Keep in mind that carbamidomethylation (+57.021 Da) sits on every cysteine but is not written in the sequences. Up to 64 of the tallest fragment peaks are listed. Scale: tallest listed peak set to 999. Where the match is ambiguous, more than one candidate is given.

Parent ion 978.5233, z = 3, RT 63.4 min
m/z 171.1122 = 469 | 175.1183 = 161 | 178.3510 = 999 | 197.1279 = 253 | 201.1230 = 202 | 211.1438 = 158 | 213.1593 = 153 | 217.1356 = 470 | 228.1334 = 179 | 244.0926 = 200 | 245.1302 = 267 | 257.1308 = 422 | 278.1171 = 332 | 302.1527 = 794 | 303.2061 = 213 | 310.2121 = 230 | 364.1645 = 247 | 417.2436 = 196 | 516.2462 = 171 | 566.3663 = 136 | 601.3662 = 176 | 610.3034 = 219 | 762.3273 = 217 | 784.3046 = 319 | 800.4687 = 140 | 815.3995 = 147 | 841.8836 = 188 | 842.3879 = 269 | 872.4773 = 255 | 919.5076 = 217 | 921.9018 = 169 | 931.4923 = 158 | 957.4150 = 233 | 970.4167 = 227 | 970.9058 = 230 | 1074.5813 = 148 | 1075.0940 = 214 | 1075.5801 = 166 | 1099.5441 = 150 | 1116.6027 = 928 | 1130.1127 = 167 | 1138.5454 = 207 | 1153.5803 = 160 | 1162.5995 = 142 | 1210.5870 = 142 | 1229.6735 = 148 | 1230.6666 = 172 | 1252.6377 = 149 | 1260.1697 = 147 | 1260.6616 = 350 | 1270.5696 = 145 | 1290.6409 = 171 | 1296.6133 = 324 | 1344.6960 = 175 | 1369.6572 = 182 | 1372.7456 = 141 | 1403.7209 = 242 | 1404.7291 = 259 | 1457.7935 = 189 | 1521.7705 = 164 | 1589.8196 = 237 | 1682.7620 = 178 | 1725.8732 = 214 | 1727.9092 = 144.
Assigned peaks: [(303.21, "y3 +GVK"), (417.24, "y4 +N"), (601.37, "y6 +AL"), (872.48, "y9 +AAE"), (1116.60, "y11 +PF"), (1229.67, "y12 +I"), (1344.70, "y13 +D"), (1457.79, "y14 +L"), (1725.87, "y16 +HM"), (1074.58, "y20(2+)"), (1260.17, "y24(2+)"), (171.11, "b2 +GI"), (302.15, "b3 +M"), (1130.11, "y21-17(2+)"), (244.09, "int. GAD"), (310.21, "int. PVI"), (516.25, "int. PFAAE"), (1230.67, "y12 iso1"), (1260.66, "y24(2+) iso1")]
Proposed peptides:
1) GIMLGADQPVILHMLDIPFAAEALNGVK - fairly confident
Molecular formula: C133H217N33O37S2
Monoisotopic mass: 2932.5555 Da
Mass error: -2.5 ppm
Share of listed intensity explained: 34%
Cleavages seen: 13 of 27
Neutral mass: 2932.548 Da
Stretches of unproven order: G1-I2, G5-Q8, P9-L12, H13-M14, P18-F19, A20-E22, A23-L24, G26-K28

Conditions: organism=Arabidopsis thaliana. The sample: material: whole seedlings; time: 11 days old. Digestion of the proteins employed trypsin. Run on Orbitrap Fusion Lumos, fragmented with HCD.